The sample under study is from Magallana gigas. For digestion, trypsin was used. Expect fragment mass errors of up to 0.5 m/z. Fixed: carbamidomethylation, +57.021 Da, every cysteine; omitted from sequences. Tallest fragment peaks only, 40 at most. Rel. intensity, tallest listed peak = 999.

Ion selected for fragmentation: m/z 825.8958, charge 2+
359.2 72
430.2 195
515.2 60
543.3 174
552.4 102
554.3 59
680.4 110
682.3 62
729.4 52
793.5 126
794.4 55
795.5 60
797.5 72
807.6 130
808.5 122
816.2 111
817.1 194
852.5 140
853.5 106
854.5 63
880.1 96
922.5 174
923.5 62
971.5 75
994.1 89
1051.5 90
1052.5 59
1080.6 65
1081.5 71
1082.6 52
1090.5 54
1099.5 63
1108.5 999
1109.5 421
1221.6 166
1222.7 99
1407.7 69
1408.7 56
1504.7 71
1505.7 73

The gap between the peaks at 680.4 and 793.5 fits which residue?
A difference of 113.1 is observed; it matches leucine or isoleucine (L/I), residue mass 113.1.

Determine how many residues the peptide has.
The peptide is 14 residues long.

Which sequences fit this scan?
NEDAIGEELQEYLK
Assignment confidence: 0.99

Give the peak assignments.
| m/z | ion |
|---|---|
| 359.2 | b3 |
| 430.2 | b4 |
| 515.2 | a5 |
| 543.3 | b5 |
| 552.4 | y4 |
| 680.4 | y5 |
| 729.4 | b7 |
| 793.5 | y6 |
| 794.4 | y6 isotope |
| 817.1 | prec-H2O++ |
| 922.5 | y7 |
| 923.5 | y7 isotope |
| 971.5 | b9 |
| 1051.5 | y8 |
| 1052.5 | y8 isotope |
| 1081.5 | b10-H2O |
| 1090.5 | y9-H2O |
| 1099.5 | b10 |
| 1108.5 | y9 |
| 1109.5 | y9 isotope |
| 1221.6 | y10 |
| 1222.7 | y10 isotope |
| 1407.7 | y12 |
| 1408.7 | y12 isotope |
| 1504.7 | b13 |
| 1505.7 | b13 isotope |

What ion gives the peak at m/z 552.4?
The peak at m/z 552.4 is assigned to y4, which represents the last 4 residues (EYLK), charge 1+.